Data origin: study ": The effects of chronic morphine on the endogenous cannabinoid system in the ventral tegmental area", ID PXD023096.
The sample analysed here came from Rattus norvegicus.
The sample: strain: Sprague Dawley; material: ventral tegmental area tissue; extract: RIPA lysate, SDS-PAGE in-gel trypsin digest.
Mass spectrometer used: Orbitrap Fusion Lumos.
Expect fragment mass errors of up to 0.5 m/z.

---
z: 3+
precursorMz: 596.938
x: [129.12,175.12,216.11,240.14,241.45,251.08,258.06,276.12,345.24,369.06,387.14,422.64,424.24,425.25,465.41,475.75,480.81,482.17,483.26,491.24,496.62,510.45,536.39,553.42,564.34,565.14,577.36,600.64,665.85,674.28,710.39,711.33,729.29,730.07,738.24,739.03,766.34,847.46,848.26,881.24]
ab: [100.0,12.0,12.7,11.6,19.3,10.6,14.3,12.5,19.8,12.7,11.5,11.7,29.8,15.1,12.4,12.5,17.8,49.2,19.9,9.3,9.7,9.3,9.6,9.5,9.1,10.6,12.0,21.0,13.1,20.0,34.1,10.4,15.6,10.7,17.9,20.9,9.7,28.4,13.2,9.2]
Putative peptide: SKEEQELHDIHS[Phospho]TR
Assignment confidence: very likely, 85%
Other candidates: SKEEQELHDIHST[Phospho]R, long shot, 15%
The doubt is over which residue is modified.
Molecular formula: C70H114N23O30P; Intensity explained: 34%; Species: Rattus norvegicus; Observed mass: 1787.792 Da
Peaks accounted for, assuming the first: 175.12 (y1), 216.11 (b2), 258.06 (y2-H2O), 276.12 (y2), 345.24 (b3 or y3-H3PO4), 422.64 (b7 2+), 424.24 (y7-H3PO4 2+), 480.81 (y8-H3PO4 2+), 491.24 (b8 2+), 564.34 (precursor-H3PO4 3+), 674.28 (b11 2+ or y11-H3PO4 2+), 710.39 (y6-H3PO4), 711.33 (y6-H3PO4 M+1), 847.46 (y7-H3PO4)